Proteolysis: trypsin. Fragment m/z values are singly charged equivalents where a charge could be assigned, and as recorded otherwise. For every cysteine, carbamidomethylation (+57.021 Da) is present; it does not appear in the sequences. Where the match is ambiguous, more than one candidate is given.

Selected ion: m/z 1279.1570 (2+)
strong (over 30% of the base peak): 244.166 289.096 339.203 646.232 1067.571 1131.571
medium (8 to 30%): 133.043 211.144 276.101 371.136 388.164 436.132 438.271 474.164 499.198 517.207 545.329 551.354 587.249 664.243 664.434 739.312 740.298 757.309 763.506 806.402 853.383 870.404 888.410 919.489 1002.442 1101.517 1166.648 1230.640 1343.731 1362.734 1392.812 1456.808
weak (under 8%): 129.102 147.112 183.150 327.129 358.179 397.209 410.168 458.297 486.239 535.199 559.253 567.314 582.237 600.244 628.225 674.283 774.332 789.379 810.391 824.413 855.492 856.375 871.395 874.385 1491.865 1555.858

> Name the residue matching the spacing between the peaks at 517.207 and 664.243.
The spacing of 147.036 matches methionine (M) with oxidation, whose residue mass is 147.035.

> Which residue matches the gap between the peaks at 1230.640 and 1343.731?
Observed 113.091, residue mass 113.084, matched to leucine or isoleucine (L/I).

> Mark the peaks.
y(1) 147.112; y(2) 244.166; y(4) 458.297; y(5) 545.329; y(8) 919.489; y(10) 1131.571; y(11) 1230.640; y(12) 1343.731; y(13) 1456.808; b(4) 517.207; b(5) 664.243; b(7) 874.385; b(8) 1002.442; y(1)-H2O 129.102; y(8)-CH4SO 855.492; y(10)-CH4SO 1067.571; y(11)-CH4SO 1166.648; y(13)-CH4SO 1392.812; b(3)-H2O 371.136; b(4)-H2O 499.198; b(5)-CH4SO 600.244; b(5)-H2O 646.232; b(7)-H2O 856.375; internal PDN 327.129; internal PLQ 339.203; internal M[Oxidation]PL 358.179; internal VCQ 388.164; internal CQM[Oxidation] 436.132; internal PLQV 438.271; internal PDNM[Oxidation] 474.164; internal QM[Oxidation]PL 486.239; internal VCQM[Oxidation] 535.199; internal PLQVL 551.354; internal PDNM[Oxidation]L 587.249; internal PLQVLL 664.434; internal PDNM[Oxidation]LS 674.283; immonium C(cam) 133.043

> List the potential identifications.
EVCQM[Oxidation]PLQVLLVPDNM[Oxidation]LSTLPK
Reliability: 0.99

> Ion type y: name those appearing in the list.
y1, y2, y4, y5, y8, y10, y11, y12 and y13.

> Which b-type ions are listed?
b4, b5, b7 and b8.

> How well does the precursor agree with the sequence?
Computed m/z 1279.1574, giving -0.3 ppm error.